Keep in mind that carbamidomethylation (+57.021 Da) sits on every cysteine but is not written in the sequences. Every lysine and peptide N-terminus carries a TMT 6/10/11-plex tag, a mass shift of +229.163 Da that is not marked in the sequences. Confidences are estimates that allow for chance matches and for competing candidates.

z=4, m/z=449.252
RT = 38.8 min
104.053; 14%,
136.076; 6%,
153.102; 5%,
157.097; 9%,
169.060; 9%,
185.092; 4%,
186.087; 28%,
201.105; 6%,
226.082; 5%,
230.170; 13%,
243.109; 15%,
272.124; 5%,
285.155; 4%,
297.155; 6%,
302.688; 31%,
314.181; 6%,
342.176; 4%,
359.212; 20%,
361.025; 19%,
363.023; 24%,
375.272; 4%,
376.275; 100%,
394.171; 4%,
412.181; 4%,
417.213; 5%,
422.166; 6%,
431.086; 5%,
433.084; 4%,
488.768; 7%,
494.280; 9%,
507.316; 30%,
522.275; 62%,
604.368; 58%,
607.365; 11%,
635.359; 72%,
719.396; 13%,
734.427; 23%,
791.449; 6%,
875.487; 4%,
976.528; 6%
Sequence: EYLVGQGVDPMK
How sure: almost certain, 99%
Modifications: only the fixed ones
Molecular formula: C75[13C]8H134N16[15N]2O23S
Calculated monoisotopic mass: 1792.9799 Da
Matched intensity: 82%
Protein match: OmpA-like domain-containing protein (DQK91_12675, A0A6P1ZG84)
Precursor neutral mass: 1792.979 Da
Fragment annotation:
104.053; 14% immonium M,
136.076; 6% immonium Y,
153.102; 5% none,
157.097; 9% int(VG),
169.060; 9% none,
185.092; 4% none,
186.087; 28% int(GQ),
201.105; 6% none,
226.082; 5% none,
230.170; 13% cleaved tag,
243.109; 15% int(GQG),
272.124; 5% int(GVD),
285.155; 4% int(VGQ),
297.155; 6% none,
302.688; 31% y3^2,
314.181; 6% none,
342.176; 4% int(VGQG),
359.212; 20% b1,
361.025; 19% none,
363.023; 24% none,
375.272; 4% none,
376.275; 100% y1,
394.171; 4% none,
412.181; 4% none,
417.213; 5% none,
422.166; 6% none,
431.086; 5% none,
433.084; 4% none,
488.768; 7% none,
494.280; 9% a2,
507.316; 30% y2,
522.275; 62% b2,
604.368; 58% y3,
607.365; 11% a3,
635.359; 72% b3,
719.396; 13% y4,
734.427; 23% b4,
791.449; 6% b5,
875.487; 4% y6,
976.528; 6% b7

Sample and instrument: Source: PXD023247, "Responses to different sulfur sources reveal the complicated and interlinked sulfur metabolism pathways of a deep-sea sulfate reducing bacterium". Sample from Oceanidesulfovibrio marinus. Conditions of this sample: run type: fraction series; strain: CS1; material: cells. Cleaved with trypsin. How were the spectra acquired? On Q Exactive Plus, using HCD.